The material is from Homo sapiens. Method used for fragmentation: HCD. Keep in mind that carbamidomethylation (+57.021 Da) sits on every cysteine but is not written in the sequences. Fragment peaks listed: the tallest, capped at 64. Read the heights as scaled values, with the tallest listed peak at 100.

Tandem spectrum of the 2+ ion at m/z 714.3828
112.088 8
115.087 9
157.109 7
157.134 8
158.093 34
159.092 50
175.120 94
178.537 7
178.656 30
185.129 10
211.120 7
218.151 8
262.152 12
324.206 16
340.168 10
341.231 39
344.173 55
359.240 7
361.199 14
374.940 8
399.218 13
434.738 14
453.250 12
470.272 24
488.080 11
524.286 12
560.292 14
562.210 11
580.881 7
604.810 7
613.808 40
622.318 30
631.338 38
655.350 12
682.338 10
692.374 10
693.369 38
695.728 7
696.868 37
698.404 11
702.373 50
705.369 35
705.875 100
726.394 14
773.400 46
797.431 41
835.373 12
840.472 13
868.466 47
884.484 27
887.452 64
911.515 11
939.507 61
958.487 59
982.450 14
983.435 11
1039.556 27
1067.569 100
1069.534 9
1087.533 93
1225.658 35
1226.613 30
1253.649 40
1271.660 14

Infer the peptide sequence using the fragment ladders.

A neutral mass of 1426.751 Da follows from the precursor at m/z 714.3828 with charge 2+.

y series, read from the C-terminus, starting from water plus a proton (19.018):
y1 175.120: +156.102 = R
y2 361.199: +186.079 = W
y4 560.292: +199.093 = perhaps A + Q (order unknown)
y5 631.338: +71.046 = A
y6 702.373: +71.035 = A
y7 773.400: +71.027 = A
y8 887.452: +114.052 = N
y9 958.487: +71.035 = A
y10 1087.533: +129.046 = E
Remainder from the last y ion to MH+: 340.23 = a stretch that the mass alone does not identify

b series | from N-terminus | start H+ (1.007):
b2 185.129: +184.122 = perhaps A + L/I (order unknown)
b3 341.231: +156.102 = R
b4 470.272: +129.041 = E
b6 655.350: +185.078 = perhaps A + N, or G + Q (order unknown)
b7 726.394: +71.044 = A
b8 797.431: +71.037 = A
b9 868.466: +71.035 = A
b10 939.507: +71.041 = A
b11 1067.569: +128.062 = Q
b12 1253.649: +186.080 = W
MH+ less water exceeds the last b ion by 156.10, corresponding to R

Partial sequence: [184.122]REANAAAAQWR.

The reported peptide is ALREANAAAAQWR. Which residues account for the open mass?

AL weighs 184.121, for the gap of 184.122.
The whole peptide comes to 1426.743 Da, against 1426.751 measured.

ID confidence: secure, 99%
Fragment matches: y1 +R (175.120), y2 +W (361.199), y4 +AQ (560.292), y5 +A (631.338), y6 +A (702.373), y7 +A (773.400), y8 +N (887.452), y9 +A (958.487), y10 +E (1087.533), y11++ +R (622.318), b2 +AL (185.129), b3 +R (341.231), b4 +E (470.272), b6 +AN (655.350), b7 +A (726.394), b8 +A (797.431), b8++ (399.218), b9 +A (868.466), b9++ (434.738), b10 +A (939.507), b11 +Q (1067.569), b12 +W (1253.649), y1-H2O (157.109), y1-NH3 (158.093), y2-NH3 (344.173), y10-H2O (1069.534), y11-NH3 (1226.613), y11-NH3++ (613.808), b3-NH3 (324.206), b4-NH3 (453.250), b5-NH3 (524.286), a2 (157.134), a9 (840.472), a10 (911.515), prec-H2O++ (705.369), prec-NH3++ (705.875), Imm-R-NH3 (112.088), Imm-W (159.092)